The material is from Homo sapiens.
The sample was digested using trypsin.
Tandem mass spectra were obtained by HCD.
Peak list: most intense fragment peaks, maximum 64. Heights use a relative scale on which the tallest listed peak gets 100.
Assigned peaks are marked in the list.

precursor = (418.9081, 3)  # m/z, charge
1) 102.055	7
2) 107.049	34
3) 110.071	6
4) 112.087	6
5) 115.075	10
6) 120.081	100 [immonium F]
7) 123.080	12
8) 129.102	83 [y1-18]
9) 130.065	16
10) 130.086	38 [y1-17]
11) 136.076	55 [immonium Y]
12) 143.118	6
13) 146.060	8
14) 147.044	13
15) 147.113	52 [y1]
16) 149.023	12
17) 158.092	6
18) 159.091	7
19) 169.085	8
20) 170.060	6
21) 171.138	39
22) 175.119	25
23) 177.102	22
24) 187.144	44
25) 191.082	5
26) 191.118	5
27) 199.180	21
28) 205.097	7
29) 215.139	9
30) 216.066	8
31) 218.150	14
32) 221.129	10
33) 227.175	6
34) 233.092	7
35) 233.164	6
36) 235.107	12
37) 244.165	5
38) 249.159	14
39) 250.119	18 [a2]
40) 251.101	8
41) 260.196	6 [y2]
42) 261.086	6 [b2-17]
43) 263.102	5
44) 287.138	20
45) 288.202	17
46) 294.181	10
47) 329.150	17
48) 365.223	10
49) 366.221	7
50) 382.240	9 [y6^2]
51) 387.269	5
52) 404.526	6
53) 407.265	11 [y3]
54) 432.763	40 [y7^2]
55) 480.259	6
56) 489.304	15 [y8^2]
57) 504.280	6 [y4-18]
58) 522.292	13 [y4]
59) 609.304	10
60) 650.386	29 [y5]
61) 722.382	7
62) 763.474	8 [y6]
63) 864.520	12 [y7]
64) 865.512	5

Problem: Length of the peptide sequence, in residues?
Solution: A total of 10 residues.

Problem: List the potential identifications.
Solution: NYITIKDFLK (prob. 99%)